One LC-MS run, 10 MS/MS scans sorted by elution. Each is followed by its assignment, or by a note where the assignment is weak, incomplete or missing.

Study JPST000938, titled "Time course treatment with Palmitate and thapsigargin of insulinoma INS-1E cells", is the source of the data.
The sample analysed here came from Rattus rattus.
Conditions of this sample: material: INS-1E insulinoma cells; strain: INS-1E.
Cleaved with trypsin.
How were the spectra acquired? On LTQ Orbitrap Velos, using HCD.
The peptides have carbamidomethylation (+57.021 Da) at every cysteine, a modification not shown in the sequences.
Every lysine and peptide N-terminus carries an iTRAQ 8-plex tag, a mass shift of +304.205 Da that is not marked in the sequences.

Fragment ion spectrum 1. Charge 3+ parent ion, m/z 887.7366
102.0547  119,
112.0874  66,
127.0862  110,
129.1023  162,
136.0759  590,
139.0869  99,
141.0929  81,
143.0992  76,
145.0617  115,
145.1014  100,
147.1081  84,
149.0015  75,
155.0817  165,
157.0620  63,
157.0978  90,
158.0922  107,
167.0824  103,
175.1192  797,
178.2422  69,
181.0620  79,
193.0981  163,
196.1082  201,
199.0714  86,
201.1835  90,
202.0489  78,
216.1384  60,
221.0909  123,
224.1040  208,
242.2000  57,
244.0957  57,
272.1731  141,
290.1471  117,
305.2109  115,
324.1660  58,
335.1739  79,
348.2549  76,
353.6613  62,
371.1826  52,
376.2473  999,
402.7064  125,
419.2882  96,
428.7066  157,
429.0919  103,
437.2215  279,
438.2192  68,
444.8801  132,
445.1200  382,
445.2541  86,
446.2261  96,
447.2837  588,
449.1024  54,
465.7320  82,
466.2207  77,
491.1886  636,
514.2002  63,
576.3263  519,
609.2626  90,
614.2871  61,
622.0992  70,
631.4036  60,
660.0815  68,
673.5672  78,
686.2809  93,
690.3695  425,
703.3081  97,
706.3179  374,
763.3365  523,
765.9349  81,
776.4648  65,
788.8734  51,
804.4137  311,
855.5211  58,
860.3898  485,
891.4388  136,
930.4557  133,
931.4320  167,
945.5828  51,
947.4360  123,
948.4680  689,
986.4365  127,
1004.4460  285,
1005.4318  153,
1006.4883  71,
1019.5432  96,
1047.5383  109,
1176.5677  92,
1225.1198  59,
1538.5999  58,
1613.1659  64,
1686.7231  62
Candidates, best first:
1. AAENNSGVESSSGYGSPGPTW(diox)DR: 90%
Error: -0.5 ppm; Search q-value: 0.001; Protein match: ATP-dependent RNA helicase A (Dhx9, A0A8I6ABZ7); Protein positions: 122-144
Assigned peaks: 102.0547 [imm(E)]; 112.0874 [imm(R-NH3)]; 127.0862 [internal PG-CO]; 129.1023 [internal GV-CO]; 136.0759 [imm(Y)]; 145.0617 [internal SG]; 155.0817 [internal PG]; 157.0978 [internal GV]; 158.0922 [y1-NH3]; 175.1192 [y1]; 193.0981 [internal GY-CO]; 221.0909 [internal GY]; 244.0957 [internal EN]; 290.1471 [y2]; 305.2109 [whole tag]; 348.2549 [a1]; 353.6613 [y5(2+)]; 376.2473 [b1]; 419.2882 [a2]; 447.2837 [b2]; 491.1886 [y3-NH3]; 576.3263 [b3]; 609.2626 [y4]; 686.2809 [internal PGPTW(diox)D]; 690.3695 [b4]; 706.3179 [y5]; 763.3365 [y6]; 804.4137 [b5]; 860.3898 [y7]; 891.4388 [b6]; 930.4557 [b7-H2O]; 931.4320 [b7-NH3]; 947.4360 [y8]; 948.4680 [b7]; 986.4365 [y19(2+)]; 1004.4460 [y9]; 1019.5432 [a8]; 1047.5383 [b8]; 1176.5677 [b9]

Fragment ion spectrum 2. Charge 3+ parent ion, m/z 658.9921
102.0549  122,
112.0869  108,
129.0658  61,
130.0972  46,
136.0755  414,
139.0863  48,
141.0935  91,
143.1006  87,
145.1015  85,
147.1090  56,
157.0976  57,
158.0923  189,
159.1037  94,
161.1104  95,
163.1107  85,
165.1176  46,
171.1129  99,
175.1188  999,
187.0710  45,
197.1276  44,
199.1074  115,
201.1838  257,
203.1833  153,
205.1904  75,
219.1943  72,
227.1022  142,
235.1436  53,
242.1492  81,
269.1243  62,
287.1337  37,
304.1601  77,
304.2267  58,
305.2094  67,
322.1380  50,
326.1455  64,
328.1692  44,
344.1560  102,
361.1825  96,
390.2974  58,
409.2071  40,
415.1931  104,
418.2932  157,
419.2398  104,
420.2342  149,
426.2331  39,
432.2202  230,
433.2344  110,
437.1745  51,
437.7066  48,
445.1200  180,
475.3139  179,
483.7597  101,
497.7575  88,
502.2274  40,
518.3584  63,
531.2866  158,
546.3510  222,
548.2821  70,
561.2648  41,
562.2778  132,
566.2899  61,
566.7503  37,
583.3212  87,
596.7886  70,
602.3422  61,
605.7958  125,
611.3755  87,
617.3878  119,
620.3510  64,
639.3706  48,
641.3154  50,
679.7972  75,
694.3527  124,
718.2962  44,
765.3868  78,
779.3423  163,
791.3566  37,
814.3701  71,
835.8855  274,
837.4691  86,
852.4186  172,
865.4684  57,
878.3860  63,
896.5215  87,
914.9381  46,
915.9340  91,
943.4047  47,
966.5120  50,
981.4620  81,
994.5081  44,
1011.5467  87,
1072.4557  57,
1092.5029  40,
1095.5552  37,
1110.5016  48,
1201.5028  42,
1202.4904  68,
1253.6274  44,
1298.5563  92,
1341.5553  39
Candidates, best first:
1. LGAAPEEESAYVAGER with a sodium ion in place of a proton (+21.982 Da); the site is not settled: 90%
Protein match: NSFL1 cofactor p47 (Nsfl1c, O35987); Protein positions: 157-172
Assigned peaks: 102.0549 [imm(E)]; 112.0869 [imm(R-NH3)]; 129.0658 [internal GA]; 136.0755 [imm(Y)]; 158.0923 [y1-NH3]; 171.1129 [internal VA]; 175.1188 [y1]; 187.0710 [internal GE]; 287.1337 [y2-NH3]; 304.1601 [y2]; 305.2094 [whole tag]; 322.1380 [internal SAY]; 344.1560 [y3-NH3]; 361.1825 [y3]; 390.2974 [a1]; 415.1931 [y4-NH3]; 418.2932 [b1]; 432.2202 [y4]; 475.3139 [b2]; 518.3584 [a3]; 531.2866 [y5]; 546.3510 [b3]; 617.3878 [b4]; 679.7972 [y12(2+)]; 694.3527 [y6]; 765.3868 [y7]; 779.3423 [y15(2+)]; 837.4691 [a6]; 852.4186 [y8]; 865.4684 [b6]; 966.5120 [a7]; 981.4620 [y9]; 994.5081 [b7]; 1092.5029 [y10-H2O]; 1110.5016 [y10]; 1341.5553 [y12-NH3]

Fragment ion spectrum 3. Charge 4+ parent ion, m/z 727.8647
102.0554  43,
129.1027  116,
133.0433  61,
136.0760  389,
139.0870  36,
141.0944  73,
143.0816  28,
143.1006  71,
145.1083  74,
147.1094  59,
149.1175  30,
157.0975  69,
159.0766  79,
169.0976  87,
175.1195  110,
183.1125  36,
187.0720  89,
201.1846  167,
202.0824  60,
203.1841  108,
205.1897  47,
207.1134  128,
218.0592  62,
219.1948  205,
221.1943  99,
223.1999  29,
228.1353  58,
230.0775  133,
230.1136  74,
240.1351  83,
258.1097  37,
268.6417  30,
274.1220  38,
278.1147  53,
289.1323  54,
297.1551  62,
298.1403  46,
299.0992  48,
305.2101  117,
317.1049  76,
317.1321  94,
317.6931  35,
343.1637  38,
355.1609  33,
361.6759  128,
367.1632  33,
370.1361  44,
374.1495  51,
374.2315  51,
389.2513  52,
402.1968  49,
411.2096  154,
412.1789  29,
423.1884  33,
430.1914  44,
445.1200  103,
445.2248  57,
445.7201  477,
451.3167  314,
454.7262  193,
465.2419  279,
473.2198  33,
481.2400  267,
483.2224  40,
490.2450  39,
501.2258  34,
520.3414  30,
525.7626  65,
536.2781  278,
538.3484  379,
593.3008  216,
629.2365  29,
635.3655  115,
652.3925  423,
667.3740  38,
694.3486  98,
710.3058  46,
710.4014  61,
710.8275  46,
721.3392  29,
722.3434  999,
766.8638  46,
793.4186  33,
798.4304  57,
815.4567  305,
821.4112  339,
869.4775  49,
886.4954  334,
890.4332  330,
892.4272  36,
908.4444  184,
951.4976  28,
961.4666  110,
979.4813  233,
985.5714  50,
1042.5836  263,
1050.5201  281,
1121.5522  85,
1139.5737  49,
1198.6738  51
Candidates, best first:
1. CAGEVSAAASN(deam)NICGVGVAYNSK: 45%
2. CAGEVSAAASNN(deam)ICGVGVAYNSK: 40%
3. other: 15%
Protein match: Neuroendocrine convertase 2 (Pcsk2, P28841); Protein positions: 211-233
Assigned peaks, taking the likeliest candidate: 102.0554 [imm(E)]; 129.1027 [internal GV-CO]; 133.0433 [imm(C(cam))]; 136.0760 [imm(Y)]; 143.0816 [internal AA]; 157.0975 [internal GV]; 159.0766 [internal SA]; 187.0720 [internal GE]; 202.0824 [internal NS]; 218.0592 [internal CG]; 228.1353 [internal NI]; 230.0775 [internal N(deam)N]; 230.1136 [internal SAA]; 258.1097 [internal AGE]; 274.1220 [internal IC]; 278.1147 [internal YN]; 299.0992 [internal SN(deam)N-H2O]; 305.2101 [whole tag]; 317.1049 [internal SN(deam)N]; 317.1321 [internal CGV]; 317.6931 [y3-H2O(2+)]; 343.1637 [internal N(deam)NI]; 374.1495 [internal CGVG]; 430.1914 [internal SN(deam)NI]; 451.3167 [y1]; 465.2419 [b1]; 520.3414 [y2-H2O]; 536.2781 [b2]; 538.3484 [y2]; 593.3008 [b3]; 635.3655 [y3-NH3]; 652.3925 [y3]; 694.3486 [a4]; 722.3434 [b4]; 793.4186 [y12(2+)]; 798.4304 [y4-NH3]; 815.4567 [y4]; 821.4112 [b5]; 886.4954 [y5]; 890.4332 [b6-H2O]; 908.4444 [b6]; 951.4976 [a7]; 961.4666 [b7-H2O]; 979.4813 [b7]; 1042.5836 [y7]; 1050.5201 [b8]; 1121.5522 [b9]; 1198.6738 [y9]

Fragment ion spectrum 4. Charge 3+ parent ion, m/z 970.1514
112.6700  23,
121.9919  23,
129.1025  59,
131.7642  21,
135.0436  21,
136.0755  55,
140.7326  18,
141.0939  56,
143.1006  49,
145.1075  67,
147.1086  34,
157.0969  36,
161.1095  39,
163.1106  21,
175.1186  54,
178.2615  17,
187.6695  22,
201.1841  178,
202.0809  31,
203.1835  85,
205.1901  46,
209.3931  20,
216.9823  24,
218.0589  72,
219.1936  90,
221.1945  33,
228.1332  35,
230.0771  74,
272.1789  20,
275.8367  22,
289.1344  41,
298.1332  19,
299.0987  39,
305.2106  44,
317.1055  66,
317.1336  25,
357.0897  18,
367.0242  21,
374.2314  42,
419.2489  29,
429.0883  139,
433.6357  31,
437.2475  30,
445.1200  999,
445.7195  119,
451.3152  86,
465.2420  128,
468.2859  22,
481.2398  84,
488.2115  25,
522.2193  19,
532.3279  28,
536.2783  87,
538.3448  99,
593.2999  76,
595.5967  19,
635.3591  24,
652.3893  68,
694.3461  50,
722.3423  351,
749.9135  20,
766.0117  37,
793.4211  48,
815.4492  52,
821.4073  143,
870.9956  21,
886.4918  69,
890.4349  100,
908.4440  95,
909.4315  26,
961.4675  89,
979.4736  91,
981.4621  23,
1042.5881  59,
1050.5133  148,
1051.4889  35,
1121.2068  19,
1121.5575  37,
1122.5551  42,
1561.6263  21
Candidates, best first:
1. CAGEVSAAASN(deam)NICGVGVAYNSK: 40%
2. CAGEVSAAASNN(deam)ICGVGVAYNSK: 35%
3. CAGEVSAAASNNICGVGVAYNSK via the M+1 peak: 10%
Either deamidation, or the instrument picked a heavier isotope.
Protein match: Neuroendocrine convertase 2 (Pcsk2, P28841); Protein positions: 211-233
Assigned peaks, taking the likeliest candidate: 136.0755 [imm(Y)]; 228.1332 [internal GVA]; 299.0987 [internal SN(deam)N-H2O]; 305.2106 [whole tag]; 317.1055 [internal SN(deam)N]; 437.2475 [a1]; 451.3152 [y1]; 465.2420 [b1]; 536.2783 [b2]; 538.3448 [y2]; 593.2999 [b3]; 635.3591 [y3-NH3]; 652.3893 [y3]; 694.3461 [a4]; 722.3423 [b4]; 793.4211 [y12(2+)]; 815.4492 [y4]; 821.4073 [b5]; 886.4918 [y5]; 890.4349 [b6-H2O]; 908.4440 [b6]; 961.4675 [b7-H2O]; 979.4736 [b7]; 1042.5881 [y7]; 1050.5133 [b8]; 1121.5575 [b9]; 1122.5551 [b9 iso1]

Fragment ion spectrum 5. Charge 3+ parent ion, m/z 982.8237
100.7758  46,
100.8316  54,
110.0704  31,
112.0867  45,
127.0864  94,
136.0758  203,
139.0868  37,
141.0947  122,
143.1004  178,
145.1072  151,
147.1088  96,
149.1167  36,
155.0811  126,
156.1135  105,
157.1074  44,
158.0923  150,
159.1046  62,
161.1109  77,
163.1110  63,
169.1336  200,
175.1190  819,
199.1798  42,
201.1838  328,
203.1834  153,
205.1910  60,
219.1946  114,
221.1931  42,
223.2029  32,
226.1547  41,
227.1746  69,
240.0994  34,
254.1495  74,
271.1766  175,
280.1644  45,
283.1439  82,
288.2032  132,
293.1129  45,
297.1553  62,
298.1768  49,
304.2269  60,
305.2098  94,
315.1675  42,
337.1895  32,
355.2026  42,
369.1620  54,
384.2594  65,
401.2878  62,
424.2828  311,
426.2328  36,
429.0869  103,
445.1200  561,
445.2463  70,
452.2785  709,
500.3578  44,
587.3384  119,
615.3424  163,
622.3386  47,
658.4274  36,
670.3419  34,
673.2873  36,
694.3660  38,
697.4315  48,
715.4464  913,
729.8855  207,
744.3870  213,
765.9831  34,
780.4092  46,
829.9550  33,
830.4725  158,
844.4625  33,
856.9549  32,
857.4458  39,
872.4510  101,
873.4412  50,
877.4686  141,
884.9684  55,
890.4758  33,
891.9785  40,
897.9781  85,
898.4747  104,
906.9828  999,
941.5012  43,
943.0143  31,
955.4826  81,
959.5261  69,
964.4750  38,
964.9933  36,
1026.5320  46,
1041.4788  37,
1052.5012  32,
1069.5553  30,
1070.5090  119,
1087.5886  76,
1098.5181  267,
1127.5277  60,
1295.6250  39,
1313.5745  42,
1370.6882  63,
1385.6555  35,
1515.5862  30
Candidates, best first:
1. FYEQM(ox)NGPVTAGSRQEN(deam)GASVILR via the M+1 peak: 90%
Assigned peaks: 112.0867 [imm(R-NH3)]; 127.0864 [internal GP-CO]; 136.0758 [imm(Y)]; 155.0811 [internal GP]; 157.1074 [y1-H2O]; 158.0923 [y1-NH3]; 175.1190 [y1]; 199.1798 [internal IL-CO]; 227.1746 [internal IL]; 254.1495 [internal GPV]; 271.1766 [y2-NH3]; 280.1644 [internal PVT-H2O]; 288.2032 [y2]; 293.1129 [internal YE]; 298.1768 [internal PVT]; 305.2098 [whole tag]; 315.1675 [internal GASV]; 355.2026 [internal GPVT]; 384.2594 [y3-NH3]; 401.2878 [y3]; 424.2828 [a1]; 426.2328 [internal PVTAG]; 452.2785 [b1]; 500.3578 [y4]; 587.3384 [a2]; 615.3424 [b2]; 622.3386 [y11(2+)]; 658.4274 [y6]; 694.3660 [y13(2+)]; 697.4315 [y7-H2O]; 715.4464 [y7]; 729.8855 [y14(2+)]; 744.3870 [b3]; 780.4092 [y15(2+)]; 829.9550 [y16(2+)]; 830.4725 [y8]; 844.4625 [a4]; 872.4510 [b4]; 873.4412 [b4 iso1]; 897.9781 [y18-H2O(2+)]; 898.4747 [y18-NH3(2+)]; 906.9828 [y18(2+)]; 941.5012 [y9-H2O]; 955.4826 [y19-NH3(2+)]; 959.5261 [y9]; 1069.5553 [y10-H2O]; 1087.5886 [y10]; 1370.6882 [y13-NH3]

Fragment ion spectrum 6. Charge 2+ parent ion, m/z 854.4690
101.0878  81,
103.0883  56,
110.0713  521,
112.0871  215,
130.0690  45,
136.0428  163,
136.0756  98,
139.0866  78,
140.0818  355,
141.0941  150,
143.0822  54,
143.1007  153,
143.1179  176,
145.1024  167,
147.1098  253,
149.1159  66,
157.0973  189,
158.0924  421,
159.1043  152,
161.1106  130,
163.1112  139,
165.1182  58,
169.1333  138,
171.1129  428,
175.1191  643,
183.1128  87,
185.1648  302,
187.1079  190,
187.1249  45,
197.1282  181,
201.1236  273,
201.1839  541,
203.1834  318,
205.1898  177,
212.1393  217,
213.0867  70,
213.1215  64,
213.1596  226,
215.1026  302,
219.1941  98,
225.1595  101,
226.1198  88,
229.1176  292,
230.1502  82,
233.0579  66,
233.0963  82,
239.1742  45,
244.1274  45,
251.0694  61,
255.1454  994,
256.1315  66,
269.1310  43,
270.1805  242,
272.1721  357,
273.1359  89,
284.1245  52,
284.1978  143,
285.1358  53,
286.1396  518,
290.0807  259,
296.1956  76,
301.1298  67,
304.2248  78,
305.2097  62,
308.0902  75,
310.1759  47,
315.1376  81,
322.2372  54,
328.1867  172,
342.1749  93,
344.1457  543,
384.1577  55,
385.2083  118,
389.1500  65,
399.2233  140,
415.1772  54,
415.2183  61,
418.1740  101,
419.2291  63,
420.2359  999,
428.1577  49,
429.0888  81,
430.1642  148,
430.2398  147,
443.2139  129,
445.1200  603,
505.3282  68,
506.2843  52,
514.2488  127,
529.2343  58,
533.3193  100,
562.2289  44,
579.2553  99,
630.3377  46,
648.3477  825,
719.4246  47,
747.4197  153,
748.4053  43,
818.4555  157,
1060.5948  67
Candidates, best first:
1. DLDVAVLVGSM(diox)PR: 90%
Error: +3.2 ppm; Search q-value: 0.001; Protein match: Malate dehydrogenase, cytoplasmic (Mdh1, O88989); Protein positions: 80-92
Assigned peaks: 112.0871 [imm(R-NH3)]; 158.0924 [y1-NH3]; 175.1191 [y1]; 226.1198 [internal VGS-H2O]; 244.1274 [internal VGS]; 255.1454 [y2-NH3]; 270.1805 [internal VAV]; 272.1721 [y2]; 284.1978 [internal AVL]; 286.1396 [internal DVA]; 290.0807 [internal GSM(diox)-H2O]; 305.2097 [whole tag]; 308.0902 [internal GSM(diox)]; 328.1867 [internal LDV]; 385.2083 [internal DVAV]; 399.2233 [internal LDVA]; 418.1740 [y3-NH3]; 420.2359 [b1]; 505.3282 [a2]; 533.3193 [b2]; 562.2289 [y5-NH3]; 579.2553 [y5]; 630.3377 [b3-H2O]; 648.3477 [b3]; 719.4246 [a4]; 747.4197 [b4]; 818.4555 [b5]; 1060.5948 [y10]

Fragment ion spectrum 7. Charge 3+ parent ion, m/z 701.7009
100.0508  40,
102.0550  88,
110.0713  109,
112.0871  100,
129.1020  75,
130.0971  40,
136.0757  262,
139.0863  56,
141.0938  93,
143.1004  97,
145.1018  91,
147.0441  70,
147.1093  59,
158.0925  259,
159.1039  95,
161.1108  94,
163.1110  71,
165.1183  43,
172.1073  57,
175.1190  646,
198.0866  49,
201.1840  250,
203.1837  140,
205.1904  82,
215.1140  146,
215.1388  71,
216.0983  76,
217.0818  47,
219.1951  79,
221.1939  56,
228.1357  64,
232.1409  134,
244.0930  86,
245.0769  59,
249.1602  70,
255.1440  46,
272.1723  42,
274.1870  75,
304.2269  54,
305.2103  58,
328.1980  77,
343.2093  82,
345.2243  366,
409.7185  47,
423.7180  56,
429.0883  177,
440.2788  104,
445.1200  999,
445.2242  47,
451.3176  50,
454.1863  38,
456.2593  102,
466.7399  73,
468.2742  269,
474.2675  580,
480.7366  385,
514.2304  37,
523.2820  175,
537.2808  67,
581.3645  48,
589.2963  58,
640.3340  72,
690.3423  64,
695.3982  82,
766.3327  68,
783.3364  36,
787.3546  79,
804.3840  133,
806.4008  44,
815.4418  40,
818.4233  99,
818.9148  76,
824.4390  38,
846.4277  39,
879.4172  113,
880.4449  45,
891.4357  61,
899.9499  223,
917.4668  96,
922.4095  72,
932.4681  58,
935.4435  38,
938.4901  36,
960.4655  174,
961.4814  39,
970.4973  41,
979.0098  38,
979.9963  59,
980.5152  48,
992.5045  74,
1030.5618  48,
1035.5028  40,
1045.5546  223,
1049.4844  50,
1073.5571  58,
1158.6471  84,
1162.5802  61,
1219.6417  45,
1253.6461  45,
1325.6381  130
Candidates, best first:
1. YINENLIINTDELGR with a sodium ion in place of a proton (+21.982 Da) (unlocalised): 90%
Assigned peaks: 102.0550 [imm(E)]; 112.0871 [imm(R-NH3)]; 136.0757 [imm(Y)]; 158.0925 [y1-NH3]; 175.1190 [y1]; 215.1140 [y2-NH3]; 232.1409 [y2]; 305.2103 [whole tag]; 328.1980 [y3-NH3]; 345.2243 [y3]; 440.2788 [a1]; 456.2593 [y4-H2O]; 468.2742 [b1]; 474.2675 [y4]; 581.3645 [b2]; 589.2963 [y5]; 690.3423 [y6]; 695.3982 [b3]; 787.3546 [y7-NH3]; 804.3840 [y7]; 818.4233 [y14(2+)]; 818.9148 [y14(2+) iso1]; 846.4277 [b4]; 917.4668 [y8]; 932.4681 [a5]; 960.4655 [b5]; 961.4814 [b5 iso1]; 1030.5618 [y9]; 1045.5546 [a6]; 1073.5571 [b6]

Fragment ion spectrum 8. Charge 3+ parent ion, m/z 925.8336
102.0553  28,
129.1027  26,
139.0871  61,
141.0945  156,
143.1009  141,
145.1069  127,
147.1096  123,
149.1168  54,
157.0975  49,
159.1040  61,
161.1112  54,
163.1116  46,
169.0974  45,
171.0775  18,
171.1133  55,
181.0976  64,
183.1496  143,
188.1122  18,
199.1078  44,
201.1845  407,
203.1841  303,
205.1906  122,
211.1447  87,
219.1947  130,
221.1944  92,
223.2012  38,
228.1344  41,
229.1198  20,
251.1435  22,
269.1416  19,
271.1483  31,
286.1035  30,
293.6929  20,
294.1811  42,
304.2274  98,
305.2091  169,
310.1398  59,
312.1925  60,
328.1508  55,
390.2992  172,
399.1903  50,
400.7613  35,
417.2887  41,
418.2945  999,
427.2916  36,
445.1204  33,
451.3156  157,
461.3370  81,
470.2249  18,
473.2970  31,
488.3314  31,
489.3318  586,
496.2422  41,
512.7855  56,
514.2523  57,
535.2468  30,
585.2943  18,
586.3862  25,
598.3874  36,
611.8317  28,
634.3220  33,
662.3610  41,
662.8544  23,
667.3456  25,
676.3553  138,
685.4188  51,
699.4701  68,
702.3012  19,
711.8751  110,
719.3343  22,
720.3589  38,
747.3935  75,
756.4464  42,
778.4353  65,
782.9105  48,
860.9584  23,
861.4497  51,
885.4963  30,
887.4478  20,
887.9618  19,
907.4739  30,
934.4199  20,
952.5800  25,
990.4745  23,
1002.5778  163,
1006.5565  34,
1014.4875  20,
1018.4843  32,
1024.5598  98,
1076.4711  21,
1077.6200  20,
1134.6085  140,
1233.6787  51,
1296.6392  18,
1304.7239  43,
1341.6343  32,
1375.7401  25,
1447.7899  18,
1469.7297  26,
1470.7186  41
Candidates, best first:
1. LAPITSDPTEAAAVGAVEASFK with a sodium ion in place of a proton (+21.982 Da); the site is not settled: 90%
Assigned peaks: 102.0553 [imm(E)]; 228.1344 [internal AVG]; 294.1811 [internal PIT-H2O]; 305.2091 [whole tag]; 310.1398 [internal PTE-H2O]; 312.1925 [internal PIT]; 328.1508 [internal PTE]; 390.2992 [a1]; 399.1903 [internal PTEA]; 418.2945 [b1]; 451.3156 [y1]; 461.3370 [a2]; 470.2249 [internal PTEAA]; 489.3318 [b2]; 514.2523 [internal PITSD]; 586.3862 [b3]; 598.3874 [y2]; 685.4188 [y3]; 699.4701 [b4]; 756.4464 [y4]; 887.4478 [y15(2+)]; 887.9618 [y15(2+) iso1]; 907.4739 [y5]; 1002.5778 [b7]; 1006.5565 [y6]; 1134.6085 [y8]; 1233.6787 [y9]; 1304.7239 [y10]; 1375.7401 [y11]

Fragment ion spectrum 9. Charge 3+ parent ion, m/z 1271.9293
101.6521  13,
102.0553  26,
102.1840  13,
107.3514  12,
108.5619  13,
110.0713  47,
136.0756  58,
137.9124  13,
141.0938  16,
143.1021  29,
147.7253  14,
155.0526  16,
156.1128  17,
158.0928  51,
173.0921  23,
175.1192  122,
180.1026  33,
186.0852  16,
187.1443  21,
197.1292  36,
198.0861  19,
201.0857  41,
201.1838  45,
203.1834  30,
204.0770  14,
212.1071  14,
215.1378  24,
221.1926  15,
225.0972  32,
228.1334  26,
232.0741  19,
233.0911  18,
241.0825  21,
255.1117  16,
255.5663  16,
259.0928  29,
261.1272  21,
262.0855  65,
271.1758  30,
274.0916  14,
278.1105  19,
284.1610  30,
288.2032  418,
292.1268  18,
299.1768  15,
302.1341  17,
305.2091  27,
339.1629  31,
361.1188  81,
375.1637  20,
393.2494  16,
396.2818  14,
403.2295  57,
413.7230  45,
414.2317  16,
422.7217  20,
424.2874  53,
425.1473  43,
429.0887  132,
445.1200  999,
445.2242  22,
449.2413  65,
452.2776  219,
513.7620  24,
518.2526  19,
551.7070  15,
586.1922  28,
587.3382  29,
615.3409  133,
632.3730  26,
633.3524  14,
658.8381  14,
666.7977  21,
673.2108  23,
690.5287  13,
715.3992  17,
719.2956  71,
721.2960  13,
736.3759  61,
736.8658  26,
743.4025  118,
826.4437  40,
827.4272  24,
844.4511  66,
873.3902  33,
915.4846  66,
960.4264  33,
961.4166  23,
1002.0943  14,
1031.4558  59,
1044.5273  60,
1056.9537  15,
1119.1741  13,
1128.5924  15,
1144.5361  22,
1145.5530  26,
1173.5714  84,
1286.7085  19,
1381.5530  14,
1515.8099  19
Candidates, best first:
1. FYQTAEELNASTLM(ox)NYCAEIIASHW(diox)DDLR: 90%
Error: +1.5 ppm; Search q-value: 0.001; Protein match: Ankyrin repeat and FYVE domain containing 1 (Ankfy1, A0A8I5Y6Q8); Protein positions: 180-208
Assigned peaks: 102.0553 [imm(E)]; 110.0713 [imm(H)]; 136.0756 [imm(Y)]; 158.0928 [y1-NH3]; 173.0921 [internal TA]; 175.1192 [y1]; 186.0852 [internal NA]; 187.1443 [internal TL-CO]; 197.1292 [internal TL-H2O]; 201.0857 [internal AE]; 204.0770 [internal CA-CO]; 215.1378 [internal TL]; 225.0972 [internal SH]; 228.1334 [internal LN]; 232.0741 [internal CA]; 241.0825 [internal EE-H2O]; 259.0928 [internal EE]; 261.1272 [internal LM(ox)]; 262.0855 [internal M(ox)N]; 271.1758 [y2-NH3]; 278.1105 [internal NY]; 288.2032 [y2]; 292.1268 [internal YQ]; 302.1341 [internal TAE]; 305.2091 [whole tag]; 361.1188 [internal CAE]; 375.1637 [internal LM(ox)N]; 403.2295 [y3]; 424.2874 [a1]; 425.1473 [internal M(ox)NY]; 452.2776 [b1]; 518.2526 [y4]; 586.1922 [internal HW(diox)DD]; 615.3409 [b2]; 715.3992 [a3]; 719.2956 [y5-NH3]; 743.4025 [b3]; 826.4437 [b4-H2O]; 827.4272 [b4-NH3]; 844.4511 [b4]; 873.3902 [y6]; 915.4846 [b5]; 960.4264 [y7]; 961.4166 [y7 iso1]; 1031.4558 [y8]; 1044.5273 [b6]; 1144.5361 [y9]; 1145.5530 [y9 iso1]; 1173.5714 [b7]

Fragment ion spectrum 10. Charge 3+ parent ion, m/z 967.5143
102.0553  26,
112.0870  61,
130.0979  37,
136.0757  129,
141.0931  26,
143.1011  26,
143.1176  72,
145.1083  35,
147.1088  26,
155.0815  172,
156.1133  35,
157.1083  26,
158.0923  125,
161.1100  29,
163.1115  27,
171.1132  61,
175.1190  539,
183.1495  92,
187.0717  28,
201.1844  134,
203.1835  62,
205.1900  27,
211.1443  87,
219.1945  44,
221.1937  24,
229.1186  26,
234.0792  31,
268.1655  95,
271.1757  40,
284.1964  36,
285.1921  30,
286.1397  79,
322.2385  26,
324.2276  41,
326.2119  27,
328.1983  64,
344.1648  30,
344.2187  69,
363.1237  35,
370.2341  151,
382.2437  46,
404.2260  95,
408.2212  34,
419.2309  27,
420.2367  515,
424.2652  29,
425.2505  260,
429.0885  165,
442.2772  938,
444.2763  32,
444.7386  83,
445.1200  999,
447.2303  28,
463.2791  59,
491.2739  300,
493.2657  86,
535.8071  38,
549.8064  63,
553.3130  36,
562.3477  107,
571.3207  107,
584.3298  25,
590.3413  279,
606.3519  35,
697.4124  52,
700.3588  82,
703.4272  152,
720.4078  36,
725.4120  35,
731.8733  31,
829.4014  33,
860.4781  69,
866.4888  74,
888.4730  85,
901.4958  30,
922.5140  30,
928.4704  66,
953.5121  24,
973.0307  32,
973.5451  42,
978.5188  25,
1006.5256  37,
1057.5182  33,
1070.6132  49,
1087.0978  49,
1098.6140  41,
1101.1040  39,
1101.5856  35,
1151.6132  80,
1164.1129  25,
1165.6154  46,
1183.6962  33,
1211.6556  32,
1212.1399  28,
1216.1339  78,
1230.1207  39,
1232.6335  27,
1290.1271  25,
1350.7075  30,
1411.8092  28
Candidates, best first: none found